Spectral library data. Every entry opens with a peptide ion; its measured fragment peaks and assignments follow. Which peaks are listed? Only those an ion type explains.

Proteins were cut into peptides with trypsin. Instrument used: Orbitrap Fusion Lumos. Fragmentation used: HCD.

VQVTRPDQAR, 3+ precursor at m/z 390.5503
175.118; 49% (y1+),
200.139; 10% (a2+),
211.107; 11% (b2-NH3+),
228.135; 8% (b2+),
310.182; 7% (b3-NH3+),
374.213; 23% (y3+),
422.223; 12% (y7++),
471.759; 100% (y8++),
526.782; 14% (y9-H2O++),
527.275; 31% (y9-NH3++),
535.788; 70% (y9++),
586.296; 39% (y5+),
826.408; 8% (y7-NH3+)
Estimated confidence: 99%